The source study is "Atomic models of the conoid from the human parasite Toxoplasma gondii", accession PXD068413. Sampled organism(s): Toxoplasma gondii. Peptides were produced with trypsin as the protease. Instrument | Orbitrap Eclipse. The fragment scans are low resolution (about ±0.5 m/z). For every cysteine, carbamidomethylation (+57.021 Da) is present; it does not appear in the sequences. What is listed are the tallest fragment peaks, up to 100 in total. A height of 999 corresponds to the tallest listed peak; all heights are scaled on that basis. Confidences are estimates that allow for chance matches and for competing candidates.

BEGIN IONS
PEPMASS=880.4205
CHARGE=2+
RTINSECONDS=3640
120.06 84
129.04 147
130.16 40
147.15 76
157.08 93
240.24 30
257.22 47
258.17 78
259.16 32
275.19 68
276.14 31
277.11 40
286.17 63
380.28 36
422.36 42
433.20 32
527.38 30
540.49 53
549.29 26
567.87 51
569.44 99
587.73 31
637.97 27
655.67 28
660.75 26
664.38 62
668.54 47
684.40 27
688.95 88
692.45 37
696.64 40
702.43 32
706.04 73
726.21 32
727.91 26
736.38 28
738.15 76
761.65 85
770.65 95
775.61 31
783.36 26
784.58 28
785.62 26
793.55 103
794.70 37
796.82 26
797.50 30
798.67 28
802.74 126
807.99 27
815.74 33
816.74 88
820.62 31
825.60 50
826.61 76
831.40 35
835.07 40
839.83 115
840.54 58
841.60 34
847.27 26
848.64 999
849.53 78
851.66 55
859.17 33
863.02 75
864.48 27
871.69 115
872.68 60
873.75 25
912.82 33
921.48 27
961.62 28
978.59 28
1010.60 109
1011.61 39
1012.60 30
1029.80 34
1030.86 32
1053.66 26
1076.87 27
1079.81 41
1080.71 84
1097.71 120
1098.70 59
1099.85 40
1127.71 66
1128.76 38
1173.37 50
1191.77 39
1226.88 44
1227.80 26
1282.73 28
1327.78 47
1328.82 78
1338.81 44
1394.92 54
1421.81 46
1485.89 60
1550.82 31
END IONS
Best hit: GVEM[Oxidation]TESGLRDFFQK
P(correct): 99%
Chemical formula: C76H118N20O26S; Calculated mass: 1758.8247 Da; Error: +1.0 ppm; Bonds covered: 11 of 14; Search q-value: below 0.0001; Protein match: Uncharacterized protein (TGME49_222350, S8GJP0); Residues: 362-376; Neutral mass: 1758.826 Da
Assignments: 129.04 [a2 or y1-H2O]; 802.74 [y13^2]; 1097.71 [y9]; 871.69 [prec-H2O^2]; 1010.60 [y8]; 793.55 [y13-H2O^2]; 569.44 [y4]; 157.08 [b2]; 120.06 [immonium F]; 147.15 [y1]; 275.19 [y2]; 286.17 [b3]; 664.38 [y11^2]; 1098.70 [y9 M+1]; 840.54 [y6]; 257.22 [y2-H2O]; 1327.78 [y11]; 422.36 [y3]; 1011.61 [y8 M+1]; 841.60 [y6 M+1]; 433.20 [b4]; 684.40 [y5]; 549.29 [y9^2]